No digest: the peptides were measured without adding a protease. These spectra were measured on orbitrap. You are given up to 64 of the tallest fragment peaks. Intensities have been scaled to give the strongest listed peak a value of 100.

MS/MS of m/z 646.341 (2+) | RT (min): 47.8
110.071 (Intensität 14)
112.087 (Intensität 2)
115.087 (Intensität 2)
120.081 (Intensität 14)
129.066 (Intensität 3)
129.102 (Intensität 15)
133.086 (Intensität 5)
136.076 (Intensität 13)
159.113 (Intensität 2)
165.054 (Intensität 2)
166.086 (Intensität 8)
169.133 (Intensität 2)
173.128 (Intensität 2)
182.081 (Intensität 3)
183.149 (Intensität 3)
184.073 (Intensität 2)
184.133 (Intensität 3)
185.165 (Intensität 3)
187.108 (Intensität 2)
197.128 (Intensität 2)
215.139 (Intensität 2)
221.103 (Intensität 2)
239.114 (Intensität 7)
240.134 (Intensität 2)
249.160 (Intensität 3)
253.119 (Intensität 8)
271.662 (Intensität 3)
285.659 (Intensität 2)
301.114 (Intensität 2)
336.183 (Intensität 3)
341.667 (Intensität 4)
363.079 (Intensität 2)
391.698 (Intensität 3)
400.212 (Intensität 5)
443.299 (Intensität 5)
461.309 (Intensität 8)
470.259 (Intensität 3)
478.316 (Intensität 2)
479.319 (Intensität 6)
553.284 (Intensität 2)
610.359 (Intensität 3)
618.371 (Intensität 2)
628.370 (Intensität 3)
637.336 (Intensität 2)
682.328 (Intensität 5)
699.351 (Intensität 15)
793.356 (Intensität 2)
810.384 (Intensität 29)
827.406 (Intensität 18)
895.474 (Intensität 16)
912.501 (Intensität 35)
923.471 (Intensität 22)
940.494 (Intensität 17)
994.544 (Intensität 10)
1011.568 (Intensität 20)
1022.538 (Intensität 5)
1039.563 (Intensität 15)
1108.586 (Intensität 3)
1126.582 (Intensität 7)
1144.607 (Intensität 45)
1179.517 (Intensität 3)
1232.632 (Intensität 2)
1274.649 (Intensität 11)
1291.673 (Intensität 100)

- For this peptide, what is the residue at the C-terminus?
  F, phenylalanine.

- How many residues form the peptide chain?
  Number of residues: 10.

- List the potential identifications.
  RQREEQLVSF (0.99)

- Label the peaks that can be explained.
  166.09 y1
253.12 y2
699.35 b5
827.41 b6
940.49 b7
1039.56 b8
1126.58 b9
553.28 b4-NH3
682.33 b5-NH3
341.67 b5-NH3^2
810.38 b6-NH3
923.47 b7-NH3
1022.54 b8-NH3
1108.59 b9-H2O
912.50 a7
1011.57 a8
637.34 precursor-H2O^2
1291.67 precursor
470.26 EQLV internal
112.09 imm(R-NH3)
120.08 imm(F)

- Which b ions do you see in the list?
  b5, b6, b7, b8 and b9.

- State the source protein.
  Syntaxin-12 (STX12, Q86Y82), residues 146 to 155.

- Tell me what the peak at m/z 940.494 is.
  The identity of the m/z 940.494 peak is b7: the first 7 residues (RQREEQL), charge 1+.